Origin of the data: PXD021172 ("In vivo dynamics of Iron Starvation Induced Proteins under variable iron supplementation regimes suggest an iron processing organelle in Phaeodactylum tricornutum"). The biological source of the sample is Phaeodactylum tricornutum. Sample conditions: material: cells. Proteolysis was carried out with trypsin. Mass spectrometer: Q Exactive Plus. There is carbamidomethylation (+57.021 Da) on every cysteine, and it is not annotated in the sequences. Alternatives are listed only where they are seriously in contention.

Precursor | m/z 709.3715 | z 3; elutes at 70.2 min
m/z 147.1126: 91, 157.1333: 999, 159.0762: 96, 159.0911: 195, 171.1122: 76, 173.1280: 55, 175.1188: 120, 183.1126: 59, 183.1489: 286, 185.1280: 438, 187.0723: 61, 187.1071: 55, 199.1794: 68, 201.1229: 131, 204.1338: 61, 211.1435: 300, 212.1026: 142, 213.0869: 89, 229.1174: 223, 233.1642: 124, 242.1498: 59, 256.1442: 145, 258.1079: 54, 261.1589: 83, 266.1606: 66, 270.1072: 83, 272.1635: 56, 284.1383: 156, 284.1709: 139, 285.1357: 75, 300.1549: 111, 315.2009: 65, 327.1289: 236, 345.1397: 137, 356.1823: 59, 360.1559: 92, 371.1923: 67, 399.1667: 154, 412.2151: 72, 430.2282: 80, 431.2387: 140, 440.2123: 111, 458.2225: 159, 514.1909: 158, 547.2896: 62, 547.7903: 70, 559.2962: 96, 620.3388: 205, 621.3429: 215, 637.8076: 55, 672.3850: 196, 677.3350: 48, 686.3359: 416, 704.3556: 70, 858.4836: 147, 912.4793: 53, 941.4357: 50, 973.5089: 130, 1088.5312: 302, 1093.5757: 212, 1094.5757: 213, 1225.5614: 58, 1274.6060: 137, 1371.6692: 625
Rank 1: AIIDATGLPWDDSVLQFHK, high, 99%
Mass error: +3.9 ppm
Explained intensity: 67%
Bond coverage: 11 of 18
Protein match: protein-tyrosine sulfotransferase (PHATRDRAFT_42741, B7FPD3)
Protein's organism: Phaeodactylum tricornutum
Residues the ladder does not order: A1-I2, I3-L8, S13-V14
Fragment matches: 147.1126 [y1], 157.1333 [a2], 159.0762 [internal-TG], 159.0911 [W immonium], 171.1122 [internal-GL], 183.1489 [internal-LP-CO], 185.1280 [b2], 187.0723 [internal-DA], 187.1071 [internal-SV], 201.1229 [internal-ID-CO], 211.1435 [internal-LP], 229.1174 [internal-ID], 242.1498 [internal-LQ], 256.1442 [internal-PW-CO], 266.1606 [y2-H2O], 284.1383 [internal-PW], 284.1709 [y2], 285.1357 [internal-FH], 300.1549 [internal-IDA], 345.1397 [internal-DATG], 399.1667 [internal-PWD], 431.2387 [y3], 514.1909 [internal-PWDD], 559.2962 [y4], 637.8076 [y10²⁺], 672.3850 [y5], 677.3350 [y11-H2O²⁺], 686.3359 [y11²⁺], 858.4836 [y7], 973.5089 [y8], 1088.5312 [y9], 1274.6060 [y10], 1371.6692 [y11]